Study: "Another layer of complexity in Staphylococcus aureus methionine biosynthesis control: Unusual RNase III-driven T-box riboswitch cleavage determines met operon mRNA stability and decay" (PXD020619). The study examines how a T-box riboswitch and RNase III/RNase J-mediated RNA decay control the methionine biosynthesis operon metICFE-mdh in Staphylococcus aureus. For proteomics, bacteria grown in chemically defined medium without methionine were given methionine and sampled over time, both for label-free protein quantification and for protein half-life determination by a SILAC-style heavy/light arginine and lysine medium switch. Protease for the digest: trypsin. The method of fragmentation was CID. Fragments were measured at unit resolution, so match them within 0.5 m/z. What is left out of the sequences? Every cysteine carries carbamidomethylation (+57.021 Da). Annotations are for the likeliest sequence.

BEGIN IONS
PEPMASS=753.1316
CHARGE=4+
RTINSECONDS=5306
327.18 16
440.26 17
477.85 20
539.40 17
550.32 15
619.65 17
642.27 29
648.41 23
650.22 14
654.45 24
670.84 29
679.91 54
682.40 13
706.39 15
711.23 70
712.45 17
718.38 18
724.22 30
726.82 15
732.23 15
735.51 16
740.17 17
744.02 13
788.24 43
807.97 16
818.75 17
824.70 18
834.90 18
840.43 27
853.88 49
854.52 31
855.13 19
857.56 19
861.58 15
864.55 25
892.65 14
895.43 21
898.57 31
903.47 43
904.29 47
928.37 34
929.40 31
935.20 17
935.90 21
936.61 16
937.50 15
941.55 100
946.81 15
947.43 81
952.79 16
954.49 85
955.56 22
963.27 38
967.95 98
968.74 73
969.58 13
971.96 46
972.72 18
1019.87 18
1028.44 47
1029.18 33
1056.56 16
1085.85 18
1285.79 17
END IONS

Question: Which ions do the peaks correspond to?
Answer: 327.18: y3, 440.26: y4, 539.40: y5, 654.45: y6, 711.23: y7, 840.43: y8, 954.49: y9, 477.85: y9++, 861.58: y23+++, 904.29: y24+++, 947.43: y25+++, 807.97: b14++, 864.55: b15++, 928.37: b16++, 619.65: b16+++, 971.96: b17++, 1028.44: b18++, 1085.85: b19++, 724.22: b19+++, 824.70: b22+++, 1285.79: b23++, 857.56: b23+++, 895.43: b24+++, 952.79: b26+++, 955.56: y9 isotope

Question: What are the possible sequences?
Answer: AVEQEENDAK[Label:13C(6)15N(2)]K[Label:13C(6)15N(2)]DQLLQSLNEGDVIDGK[Label:13C(6)15N(2)]
Posterior probability: 99%
Next best: none